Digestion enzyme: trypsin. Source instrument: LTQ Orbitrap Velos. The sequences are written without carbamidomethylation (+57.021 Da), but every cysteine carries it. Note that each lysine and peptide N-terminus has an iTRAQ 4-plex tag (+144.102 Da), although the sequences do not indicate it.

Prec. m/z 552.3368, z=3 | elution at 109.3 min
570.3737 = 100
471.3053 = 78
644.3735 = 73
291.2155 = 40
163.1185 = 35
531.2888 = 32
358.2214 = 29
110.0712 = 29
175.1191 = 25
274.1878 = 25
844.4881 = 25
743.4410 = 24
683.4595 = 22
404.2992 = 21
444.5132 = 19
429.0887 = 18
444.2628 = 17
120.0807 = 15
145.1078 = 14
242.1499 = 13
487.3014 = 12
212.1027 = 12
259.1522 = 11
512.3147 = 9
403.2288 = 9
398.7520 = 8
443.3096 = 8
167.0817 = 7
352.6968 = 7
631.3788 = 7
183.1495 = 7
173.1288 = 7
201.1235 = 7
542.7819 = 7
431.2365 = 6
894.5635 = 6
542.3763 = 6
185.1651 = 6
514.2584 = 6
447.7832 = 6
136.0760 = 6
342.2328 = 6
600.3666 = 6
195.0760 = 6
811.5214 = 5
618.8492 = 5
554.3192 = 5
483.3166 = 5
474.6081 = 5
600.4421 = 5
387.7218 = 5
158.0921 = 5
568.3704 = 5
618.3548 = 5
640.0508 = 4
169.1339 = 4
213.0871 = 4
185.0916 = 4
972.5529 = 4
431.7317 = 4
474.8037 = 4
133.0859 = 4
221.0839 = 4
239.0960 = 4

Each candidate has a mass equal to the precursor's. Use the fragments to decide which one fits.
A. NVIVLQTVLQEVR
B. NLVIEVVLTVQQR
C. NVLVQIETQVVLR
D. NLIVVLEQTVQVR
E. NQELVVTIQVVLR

Chosen: A (NVIVLQTVLQEVR). How many b and y ions does each candidate match? 14 for A, 4 for B, 7 for C, 5 for D and 3 for E.

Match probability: 0.99
Peak assignments: 175.1191 y1 +R; 274.1878 y2 +V; 403.2288 y3 +E; 531.2888 y4 +Q; 644.3735 y5 +L; 743.4410 y6 +V; 844.4881 y7 +T; 972.5529 y8 +Q; 259.1522 b1 +N; 358.2214 b2 +V; 471.3053 b3 +I; 570.3737 b4 +V; 683.4595 b5 +L; 811.5214 b6 +Q; 158.0921 y1-NH3; 514.2584 y4-NH3; 443.3096 a3; 542.3763 a4; 173.1288 int(TV-CO); 201.1235 int(TV); 242.1499 int(LQ); 145.1078 tag ion